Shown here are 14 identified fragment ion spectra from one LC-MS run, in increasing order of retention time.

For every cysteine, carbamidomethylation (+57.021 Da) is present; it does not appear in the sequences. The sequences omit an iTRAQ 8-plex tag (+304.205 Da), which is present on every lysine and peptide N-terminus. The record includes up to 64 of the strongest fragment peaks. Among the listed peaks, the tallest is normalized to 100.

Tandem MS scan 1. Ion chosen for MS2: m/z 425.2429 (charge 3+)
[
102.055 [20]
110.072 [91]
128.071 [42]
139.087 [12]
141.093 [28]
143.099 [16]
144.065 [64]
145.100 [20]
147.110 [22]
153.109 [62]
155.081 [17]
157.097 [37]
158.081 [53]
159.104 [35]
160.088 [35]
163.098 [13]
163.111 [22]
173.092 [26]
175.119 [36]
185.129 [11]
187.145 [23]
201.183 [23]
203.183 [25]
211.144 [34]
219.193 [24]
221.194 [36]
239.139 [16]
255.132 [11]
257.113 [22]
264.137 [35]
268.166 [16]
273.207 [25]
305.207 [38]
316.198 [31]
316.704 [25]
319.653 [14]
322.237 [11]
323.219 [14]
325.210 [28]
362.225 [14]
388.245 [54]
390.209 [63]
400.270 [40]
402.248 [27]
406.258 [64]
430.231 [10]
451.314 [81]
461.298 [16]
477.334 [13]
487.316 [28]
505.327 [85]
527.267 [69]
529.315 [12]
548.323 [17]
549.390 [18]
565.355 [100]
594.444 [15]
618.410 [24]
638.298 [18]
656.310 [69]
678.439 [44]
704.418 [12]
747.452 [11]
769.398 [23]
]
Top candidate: TVIEHSQR
ID confidence: very strong
Fragment annotation:
110.072,imm H
505.327,b2
656.310,y5
527.267,y4
406.258,b1
390.209,y3
175.119,y1
264.137,y4²⁺
487.316,b2-H2O
618.410,b3
769.398,y6
102.055,imm E
638.298,y5-H2O
319.653,y5-H2O²⁺
477.334,a2
255.132,y4-H2O²⁺
747.452,b4

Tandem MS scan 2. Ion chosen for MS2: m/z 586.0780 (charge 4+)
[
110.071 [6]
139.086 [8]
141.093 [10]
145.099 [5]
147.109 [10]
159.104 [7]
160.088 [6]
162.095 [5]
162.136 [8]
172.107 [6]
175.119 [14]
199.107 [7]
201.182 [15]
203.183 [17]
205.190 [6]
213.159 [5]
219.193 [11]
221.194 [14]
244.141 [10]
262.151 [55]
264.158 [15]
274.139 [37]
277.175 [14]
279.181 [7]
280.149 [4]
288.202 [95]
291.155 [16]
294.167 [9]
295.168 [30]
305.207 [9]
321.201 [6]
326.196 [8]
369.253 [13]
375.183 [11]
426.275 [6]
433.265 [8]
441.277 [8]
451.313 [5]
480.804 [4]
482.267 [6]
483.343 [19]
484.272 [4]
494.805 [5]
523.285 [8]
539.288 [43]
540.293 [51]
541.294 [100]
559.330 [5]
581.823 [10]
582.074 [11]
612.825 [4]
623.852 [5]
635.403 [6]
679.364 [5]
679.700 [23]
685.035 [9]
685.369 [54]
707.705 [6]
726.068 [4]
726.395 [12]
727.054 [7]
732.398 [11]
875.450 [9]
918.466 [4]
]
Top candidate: KNHEEEMKDLR
ID confidence: very strong
Fragment annotation:
288.202,y2
685.369,b9³⁺
175.119,y1
369.253,b1²⁺
582.074,parent-NH3⁴⁺ M+1
581.823,parent-NH3⁴⁺
279.181,y4³⁺
426.275,b2²⁺
110.071,imm H
559.330,b4²⁺
679.364,b6-H2O²⁺
494.805,b3²⁺
623.852,b5²⁺
612.825,y7²⁺

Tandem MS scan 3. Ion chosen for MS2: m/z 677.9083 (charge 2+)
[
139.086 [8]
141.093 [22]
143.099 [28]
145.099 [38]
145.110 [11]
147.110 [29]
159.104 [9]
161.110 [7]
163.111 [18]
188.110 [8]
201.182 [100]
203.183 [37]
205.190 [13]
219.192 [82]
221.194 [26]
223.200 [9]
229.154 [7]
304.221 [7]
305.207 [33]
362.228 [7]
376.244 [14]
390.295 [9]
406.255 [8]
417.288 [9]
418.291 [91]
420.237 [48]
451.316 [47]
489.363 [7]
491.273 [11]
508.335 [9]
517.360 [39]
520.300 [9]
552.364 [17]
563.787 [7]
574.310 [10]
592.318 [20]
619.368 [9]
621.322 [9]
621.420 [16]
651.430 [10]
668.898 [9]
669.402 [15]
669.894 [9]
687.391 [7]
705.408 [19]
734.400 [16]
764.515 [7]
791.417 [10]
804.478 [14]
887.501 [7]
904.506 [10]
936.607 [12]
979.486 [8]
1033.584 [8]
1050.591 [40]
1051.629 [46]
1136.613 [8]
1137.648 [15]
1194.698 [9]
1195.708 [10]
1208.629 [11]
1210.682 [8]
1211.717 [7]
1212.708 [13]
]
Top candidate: TNVDGLK
ID confidence: strong
Fragment annotation:
451.316,y1
734.400,b4
621.420,y3
904.506,b6
791.417,b5
520.300,b2
668.898,parent-H2O²⁺
619.368,b3
406.255,b1

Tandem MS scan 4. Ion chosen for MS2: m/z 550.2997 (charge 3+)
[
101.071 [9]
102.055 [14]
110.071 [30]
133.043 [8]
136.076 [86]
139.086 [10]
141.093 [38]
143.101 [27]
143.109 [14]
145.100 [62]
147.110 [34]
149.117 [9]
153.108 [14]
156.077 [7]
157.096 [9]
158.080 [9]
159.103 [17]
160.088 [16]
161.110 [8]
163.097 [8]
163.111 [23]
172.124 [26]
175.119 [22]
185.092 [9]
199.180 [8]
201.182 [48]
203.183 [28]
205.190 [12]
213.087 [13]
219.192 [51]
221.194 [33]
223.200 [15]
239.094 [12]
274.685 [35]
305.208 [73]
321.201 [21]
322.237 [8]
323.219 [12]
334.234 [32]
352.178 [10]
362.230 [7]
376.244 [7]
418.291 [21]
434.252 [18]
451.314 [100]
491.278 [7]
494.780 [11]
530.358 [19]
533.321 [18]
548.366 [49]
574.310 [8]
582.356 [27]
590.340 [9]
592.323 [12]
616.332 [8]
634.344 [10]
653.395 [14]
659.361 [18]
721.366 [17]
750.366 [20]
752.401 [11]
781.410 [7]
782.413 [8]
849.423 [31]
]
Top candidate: EGTEQFAMK
ID confidence: very strong
Fragment annotation:
451.314,y1
849.423,b5
582.356,y2
434.252,b1
721.366,b4
653.395,y3
102.055,imm E
592.323,b3
101.071,imm Q
574.310,b3-H2O
491.278,b2

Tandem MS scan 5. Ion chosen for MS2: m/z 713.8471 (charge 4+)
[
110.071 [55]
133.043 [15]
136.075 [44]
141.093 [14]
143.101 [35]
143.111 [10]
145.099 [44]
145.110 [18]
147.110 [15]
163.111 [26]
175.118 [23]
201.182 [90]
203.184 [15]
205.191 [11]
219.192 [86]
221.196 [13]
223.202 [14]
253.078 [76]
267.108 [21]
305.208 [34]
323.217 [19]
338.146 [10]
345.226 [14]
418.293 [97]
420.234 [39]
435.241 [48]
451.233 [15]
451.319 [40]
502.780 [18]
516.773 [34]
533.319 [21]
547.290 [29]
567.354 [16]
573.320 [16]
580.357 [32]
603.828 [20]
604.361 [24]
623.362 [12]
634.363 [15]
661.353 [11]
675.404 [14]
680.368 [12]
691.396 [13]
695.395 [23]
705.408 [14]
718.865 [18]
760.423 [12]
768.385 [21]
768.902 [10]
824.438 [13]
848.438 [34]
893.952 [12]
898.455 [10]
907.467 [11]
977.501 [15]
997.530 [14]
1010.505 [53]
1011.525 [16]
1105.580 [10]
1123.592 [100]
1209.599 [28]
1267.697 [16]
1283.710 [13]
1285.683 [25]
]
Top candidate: DITGSECSYVDDLPDKNCR
ID confidence: very strong
Fragment annotation:
136.075,imm Y
420.234,b1
547.290,y6²⁺
175.118,y1
533.319,b2
768.385,y10²⁺
603.828,y7²⁺
718.865,y9²⁺
634.363,b3
133.043,imm C(cam)
691.396,b4
760.423,b5-H2O
661.353,y8²⁺
907.467,b6

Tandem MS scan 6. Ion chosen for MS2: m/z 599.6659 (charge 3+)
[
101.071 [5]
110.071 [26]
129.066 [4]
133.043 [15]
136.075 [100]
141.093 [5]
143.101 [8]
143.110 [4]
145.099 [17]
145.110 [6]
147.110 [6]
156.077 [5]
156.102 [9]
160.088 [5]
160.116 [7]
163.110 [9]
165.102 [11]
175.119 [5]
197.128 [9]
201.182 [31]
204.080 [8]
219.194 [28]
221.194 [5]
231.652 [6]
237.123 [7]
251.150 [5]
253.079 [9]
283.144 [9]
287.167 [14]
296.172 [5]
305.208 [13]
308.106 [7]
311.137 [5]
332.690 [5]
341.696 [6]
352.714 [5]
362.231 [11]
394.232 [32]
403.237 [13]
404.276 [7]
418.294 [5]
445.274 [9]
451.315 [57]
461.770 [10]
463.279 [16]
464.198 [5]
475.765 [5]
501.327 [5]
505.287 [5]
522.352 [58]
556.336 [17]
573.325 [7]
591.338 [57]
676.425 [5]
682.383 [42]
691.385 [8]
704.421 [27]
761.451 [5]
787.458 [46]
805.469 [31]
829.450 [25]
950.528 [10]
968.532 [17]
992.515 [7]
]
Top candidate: GTQLTYFCAK
ID confidence: very strong
Fragment annotation:
136.075,imm Y
522.352,y2
451.315,y1
591.338,b3
787.458,b5-H2O
682.383,y3
805.469,b5
704.421,b4
829.450,y4
968.532,b6
463.279,b2
133.043,imm C(cam)
362.231,b1
950.528,b6-H2O
283.144,int(YF-CO)
445.274,b2-H2O
573.325,b3-H2O
992.515,y5
308.106,int(FC)
341.696,y3²⁺
101.071,imm Q
311.137,int(YF)
676.425,a4

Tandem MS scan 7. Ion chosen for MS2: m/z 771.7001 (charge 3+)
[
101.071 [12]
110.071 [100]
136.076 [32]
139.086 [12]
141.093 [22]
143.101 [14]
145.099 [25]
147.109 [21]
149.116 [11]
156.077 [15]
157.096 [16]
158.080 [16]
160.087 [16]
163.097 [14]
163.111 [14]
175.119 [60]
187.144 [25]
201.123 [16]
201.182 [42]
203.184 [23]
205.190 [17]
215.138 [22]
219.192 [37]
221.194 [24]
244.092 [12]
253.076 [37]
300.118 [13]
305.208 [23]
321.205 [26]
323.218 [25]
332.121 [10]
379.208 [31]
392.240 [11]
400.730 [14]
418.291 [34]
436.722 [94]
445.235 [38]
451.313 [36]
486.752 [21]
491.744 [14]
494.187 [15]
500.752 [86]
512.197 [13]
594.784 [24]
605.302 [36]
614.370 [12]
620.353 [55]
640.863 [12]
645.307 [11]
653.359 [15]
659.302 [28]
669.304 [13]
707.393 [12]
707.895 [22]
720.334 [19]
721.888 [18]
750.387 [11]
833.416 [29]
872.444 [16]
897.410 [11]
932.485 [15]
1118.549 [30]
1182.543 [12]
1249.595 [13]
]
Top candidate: SLDHDQMGEVLDAM(+15.99)FER
ID confidence: very strong
Fragment annotation:
110.071,imm H
436.722,b5²⁺
500.752,b6²⁺
175.119,y1
620.353,b3
605.302,y5-CH4SO
379.208,b4²⁺
1118.549,y10-CH4SO
833.416,y7-CH4SO
659.302,b9²⁺
594.784,b8²⁺
872.444,b5
932.485,y8-CH4SO
491.744,b6-H2O²⁺
669.304,y5
101.071,imm Q
1182.543,y10
392.240,b1
897.410,y7

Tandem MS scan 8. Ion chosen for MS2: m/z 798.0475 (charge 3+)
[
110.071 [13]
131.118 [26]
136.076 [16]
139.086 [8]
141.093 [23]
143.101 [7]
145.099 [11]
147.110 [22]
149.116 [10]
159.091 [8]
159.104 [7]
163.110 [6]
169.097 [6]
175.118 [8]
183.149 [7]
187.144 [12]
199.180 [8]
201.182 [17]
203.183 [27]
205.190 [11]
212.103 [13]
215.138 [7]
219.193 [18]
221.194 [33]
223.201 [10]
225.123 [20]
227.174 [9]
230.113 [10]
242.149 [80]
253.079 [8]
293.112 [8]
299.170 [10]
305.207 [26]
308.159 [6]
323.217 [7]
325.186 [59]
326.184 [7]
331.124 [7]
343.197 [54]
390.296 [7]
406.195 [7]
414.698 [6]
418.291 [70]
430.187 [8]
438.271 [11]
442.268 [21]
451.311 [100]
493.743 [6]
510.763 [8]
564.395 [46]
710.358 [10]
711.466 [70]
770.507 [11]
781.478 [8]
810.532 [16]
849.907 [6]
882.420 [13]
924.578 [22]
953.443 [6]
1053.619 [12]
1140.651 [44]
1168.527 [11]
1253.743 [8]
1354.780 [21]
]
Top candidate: HPECWPINTAGDAFYGPR
ID confidence: strong
Fragment annotation:
442.268,b1
136.076,imm Y
882.420,y8
110.071,imm H
1168.527,y11
710.358,y6
159.091,imm W
175.118,y1
414.698,b4²⁺
953.443,y9

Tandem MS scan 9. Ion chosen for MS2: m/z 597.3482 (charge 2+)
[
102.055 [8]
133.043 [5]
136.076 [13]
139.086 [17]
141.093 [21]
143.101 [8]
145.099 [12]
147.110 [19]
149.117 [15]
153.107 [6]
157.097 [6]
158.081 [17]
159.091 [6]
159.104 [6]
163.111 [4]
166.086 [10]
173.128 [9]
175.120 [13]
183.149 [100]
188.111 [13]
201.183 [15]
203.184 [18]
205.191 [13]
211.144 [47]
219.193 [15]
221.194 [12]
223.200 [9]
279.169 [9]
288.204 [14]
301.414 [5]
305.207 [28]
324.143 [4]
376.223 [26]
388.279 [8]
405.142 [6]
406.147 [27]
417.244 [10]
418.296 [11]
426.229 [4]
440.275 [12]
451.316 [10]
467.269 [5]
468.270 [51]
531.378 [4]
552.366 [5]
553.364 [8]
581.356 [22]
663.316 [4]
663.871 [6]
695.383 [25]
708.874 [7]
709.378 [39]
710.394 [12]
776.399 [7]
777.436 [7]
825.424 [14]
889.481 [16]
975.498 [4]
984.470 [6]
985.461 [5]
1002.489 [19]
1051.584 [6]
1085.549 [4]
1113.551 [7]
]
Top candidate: LLMDELR
ID confidence: strong
Fragment annotation:
288.204,y2
175.120,y1
418.296,b1
417.244,y3
102.055,imm E
776.399,y6
777.436,b4
663.316,y5
531.378,b2

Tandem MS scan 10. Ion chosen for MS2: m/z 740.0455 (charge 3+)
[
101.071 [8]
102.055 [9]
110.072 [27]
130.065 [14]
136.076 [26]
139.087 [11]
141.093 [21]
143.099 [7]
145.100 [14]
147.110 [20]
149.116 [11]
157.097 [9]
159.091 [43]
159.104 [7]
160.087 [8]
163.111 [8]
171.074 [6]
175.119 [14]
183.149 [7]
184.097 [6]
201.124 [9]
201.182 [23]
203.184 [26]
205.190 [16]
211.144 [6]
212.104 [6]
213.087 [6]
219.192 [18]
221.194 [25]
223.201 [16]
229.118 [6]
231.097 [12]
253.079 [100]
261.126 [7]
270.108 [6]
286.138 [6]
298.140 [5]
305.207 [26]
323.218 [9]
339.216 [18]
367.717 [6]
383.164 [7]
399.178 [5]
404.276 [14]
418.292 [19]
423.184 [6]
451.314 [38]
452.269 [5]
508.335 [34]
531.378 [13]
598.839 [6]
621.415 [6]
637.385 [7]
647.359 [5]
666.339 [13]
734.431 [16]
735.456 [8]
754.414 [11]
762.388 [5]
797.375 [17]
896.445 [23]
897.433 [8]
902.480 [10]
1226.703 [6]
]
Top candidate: TMEMVWEGSQNLGK
ID confidence: strong
Fragment annotation:
159.091,imm W
451.314,y1
508.335,y2
305.207,cleaved tag
896.445,b5
797.375,b4
666.339,b3
102.055,imm E
101.071,imm Q
735.456,y4
621.415,y3

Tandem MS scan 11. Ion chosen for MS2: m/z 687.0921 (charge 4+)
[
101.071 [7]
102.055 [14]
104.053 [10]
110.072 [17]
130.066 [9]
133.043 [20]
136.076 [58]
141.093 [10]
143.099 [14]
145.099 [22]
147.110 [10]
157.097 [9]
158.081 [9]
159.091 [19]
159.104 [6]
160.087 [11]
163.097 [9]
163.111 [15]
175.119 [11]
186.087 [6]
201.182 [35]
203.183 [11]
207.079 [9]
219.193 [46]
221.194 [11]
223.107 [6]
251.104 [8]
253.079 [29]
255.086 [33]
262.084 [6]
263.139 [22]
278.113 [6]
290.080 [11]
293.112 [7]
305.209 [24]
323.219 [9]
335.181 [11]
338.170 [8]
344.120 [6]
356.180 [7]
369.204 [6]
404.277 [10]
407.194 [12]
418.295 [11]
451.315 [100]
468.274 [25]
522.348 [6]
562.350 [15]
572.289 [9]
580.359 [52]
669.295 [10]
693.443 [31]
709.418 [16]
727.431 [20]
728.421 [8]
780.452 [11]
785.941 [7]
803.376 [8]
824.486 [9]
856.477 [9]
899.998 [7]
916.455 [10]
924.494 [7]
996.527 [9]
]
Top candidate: YIQATDM(+15.99)AEASYECVLEK
ID confidence: strong
Fragment annotation:
451.315,y1
136.076,imm Y
580.359,y2
693.443,y3
468.274,b1
305.209,cleaved tag
133.043,imm C(cam)
709.418,b3
562.350,y2-H2O
102.055,imm E
780.452,b4
104.053,imm M
996.527,b6
101.071,imm Q

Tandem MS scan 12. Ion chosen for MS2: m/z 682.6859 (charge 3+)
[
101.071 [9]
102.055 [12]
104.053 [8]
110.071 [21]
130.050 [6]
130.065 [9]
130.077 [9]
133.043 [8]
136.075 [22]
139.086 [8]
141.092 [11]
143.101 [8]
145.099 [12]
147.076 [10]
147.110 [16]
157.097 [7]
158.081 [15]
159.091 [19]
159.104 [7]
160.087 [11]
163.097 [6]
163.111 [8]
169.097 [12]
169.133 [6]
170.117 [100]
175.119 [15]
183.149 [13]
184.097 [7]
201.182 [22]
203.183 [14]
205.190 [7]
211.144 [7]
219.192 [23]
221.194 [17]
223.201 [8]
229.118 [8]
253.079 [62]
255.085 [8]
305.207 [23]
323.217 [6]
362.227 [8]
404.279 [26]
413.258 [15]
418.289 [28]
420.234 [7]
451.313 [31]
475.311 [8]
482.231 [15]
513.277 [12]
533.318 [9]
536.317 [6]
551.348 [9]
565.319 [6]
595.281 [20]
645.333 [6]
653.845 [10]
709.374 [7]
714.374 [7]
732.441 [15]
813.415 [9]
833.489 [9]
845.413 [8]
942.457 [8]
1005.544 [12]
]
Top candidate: VFM(+15.99)DEVGDTPVTIFR
ID confidence: strong
Fragment annotation:
404.279,b1
732.441,y6
175.119,y1
102.055,imm E
1005.544,y9
833.489,y7
813.415,b4
551.348,b2
942.457,b5
104.053,imm M
536.317,y4

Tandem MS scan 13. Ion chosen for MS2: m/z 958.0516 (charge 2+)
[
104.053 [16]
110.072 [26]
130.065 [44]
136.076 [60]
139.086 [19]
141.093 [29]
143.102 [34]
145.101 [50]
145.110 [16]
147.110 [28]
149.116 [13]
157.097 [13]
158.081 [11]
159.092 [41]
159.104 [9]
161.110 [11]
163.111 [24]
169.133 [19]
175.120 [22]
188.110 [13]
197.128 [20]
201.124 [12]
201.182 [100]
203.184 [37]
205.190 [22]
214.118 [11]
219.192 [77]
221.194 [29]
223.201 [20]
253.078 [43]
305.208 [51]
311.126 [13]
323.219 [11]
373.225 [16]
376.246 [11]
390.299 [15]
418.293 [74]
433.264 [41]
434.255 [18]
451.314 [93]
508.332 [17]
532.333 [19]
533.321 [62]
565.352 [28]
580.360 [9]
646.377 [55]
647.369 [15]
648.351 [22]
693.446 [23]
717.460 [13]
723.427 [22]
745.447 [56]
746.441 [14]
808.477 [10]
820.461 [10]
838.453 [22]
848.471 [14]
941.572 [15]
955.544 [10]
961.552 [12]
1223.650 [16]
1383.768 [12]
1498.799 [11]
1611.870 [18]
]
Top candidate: INDSILFDLEK
ID confidence: very strong
Fragment annotation:
451.314,y1
418.293,b1
693.446,y3
532.333,b2
647.369,b3
390.299,a1
1383.768,y9
808.477,y4
955.544,y5
580.360,y2

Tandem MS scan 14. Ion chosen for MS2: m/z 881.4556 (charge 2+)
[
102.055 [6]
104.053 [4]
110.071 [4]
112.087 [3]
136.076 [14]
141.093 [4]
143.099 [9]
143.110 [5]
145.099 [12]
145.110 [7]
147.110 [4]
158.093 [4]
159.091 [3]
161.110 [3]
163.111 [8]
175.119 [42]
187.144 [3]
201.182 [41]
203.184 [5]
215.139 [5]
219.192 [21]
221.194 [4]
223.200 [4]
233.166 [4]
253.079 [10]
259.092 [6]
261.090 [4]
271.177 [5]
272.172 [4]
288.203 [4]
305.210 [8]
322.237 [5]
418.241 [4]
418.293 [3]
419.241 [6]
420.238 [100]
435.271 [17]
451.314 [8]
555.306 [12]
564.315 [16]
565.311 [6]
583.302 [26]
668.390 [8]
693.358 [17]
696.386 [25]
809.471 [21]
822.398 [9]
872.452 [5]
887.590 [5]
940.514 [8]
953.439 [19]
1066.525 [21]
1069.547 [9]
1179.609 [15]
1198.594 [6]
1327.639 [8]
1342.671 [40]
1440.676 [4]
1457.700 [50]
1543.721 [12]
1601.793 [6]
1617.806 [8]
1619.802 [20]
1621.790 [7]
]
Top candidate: DYLLMEEEFIR
ID confidence: very strong
Fragment annotation:
420.238,b1
175.119,y1
1342.671,y10
583.302,b2
696.386,b3
809.471,b4
1066.525,y8
953.439,y7
435.271,y3
693.358,y5
564.315,y4
1179.609,y9
136.076,imm Y
555.306,a2
1069.547,b6
822.398,y6
668.390,a3
1327.639,b8
940.514,b5
259.092,int(EE)
1198.594,b7
102.055,imm E
872.452,parent-H2O²⁺
271.177,y2-NH3
288.203,y2
261.090,int(ME)
158.093,y1-NH3
418.241,y3-NH3
104.053,imm M
112.087,imm R-NH3

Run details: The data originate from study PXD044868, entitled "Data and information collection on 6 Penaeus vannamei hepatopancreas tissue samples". The sample is from Penaeus vannamei. Recorded for this sample: material: hepatopancreas; treatment: white spot syndrome virus infection; time: 12 h post infection. Cleaved with trypsin. The peptides were measured on Q Exactive HF.